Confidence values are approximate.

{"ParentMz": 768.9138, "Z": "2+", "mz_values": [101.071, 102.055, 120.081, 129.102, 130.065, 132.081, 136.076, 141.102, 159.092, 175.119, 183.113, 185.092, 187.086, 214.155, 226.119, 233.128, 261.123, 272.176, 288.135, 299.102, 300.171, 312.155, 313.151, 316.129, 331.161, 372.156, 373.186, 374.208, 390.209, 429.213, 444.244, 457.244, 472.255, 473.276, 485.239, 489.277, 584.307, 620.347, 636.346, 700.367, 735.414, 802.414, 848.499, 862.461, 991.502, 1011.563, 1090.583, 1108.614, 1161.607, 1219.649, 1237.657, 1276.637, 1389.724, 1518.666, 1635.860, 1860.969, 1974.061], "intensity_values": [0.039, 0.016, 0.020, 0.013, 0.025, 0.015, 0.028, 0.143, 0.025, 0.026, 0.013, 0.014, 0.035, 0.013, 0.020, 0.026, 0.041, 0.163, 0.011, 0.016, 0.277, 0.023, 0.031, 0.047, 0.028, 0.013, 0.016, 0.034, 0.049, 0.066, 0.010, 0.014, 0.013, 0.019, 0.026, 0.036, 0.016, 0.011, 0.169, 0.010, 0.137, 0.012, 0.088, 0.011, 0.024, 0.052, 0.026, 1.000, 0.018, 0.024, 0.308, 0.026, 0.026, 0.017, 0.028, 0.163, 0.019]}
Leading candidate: IWEPYLVFVSQR (99%)
Modifications: none; Calculated monoisotopic mass: 1535.8136 Da; Mass error: -0.4 ppm; Explained intensity: 77%; Bond coverage: 9 of 11; Neutral mass: 1535.813 Da
Fragment matches: 175.119: y1+ | 390.209: y3+ | 489.277: y4+ | 636.346: y5+ | 735.414: y6+ | 848.499: y7+ | 1011.563: y8+ | 1108.614: y9+ | 1237.657: y10+ | 300.171: b2+ | 429.213: b3+ | 802.414: b6+ | 373.186: y3-NH3+ | 472.255: y4-NH3+ | 1219.649: y10-H2O+ | 272.176: a2+ | 233.128: int. PY-CO | 261.123: int. PY | 288.135: int. WE-CO | 316.129: int. WE | 374.208: int. PYL | 473.276: int. PYLV | 620.347: int. PYLVF | 101.071: immonium Q | 102.055: immonium E | 120.081: immonium F | 136.076: immonium Y | 159.092: immonium W

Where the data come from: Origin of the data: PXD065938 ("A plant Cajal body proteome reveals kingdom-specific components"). Source organism: Nicotiana benthamiana. Recorded for this sample: material: leaf nuclear fractions and isolated Cajal bodies; extract: fluorescence-activated sorted nuclei and particles, crosslink reversed; method: label-free, Orbitrap Exploris 480, top20 HCD; pooled peak list. Proteolytic enzyme: trypsin. Peaks come from MaxQuant's processed lists, in which most multiply charged fragments are given as 1+.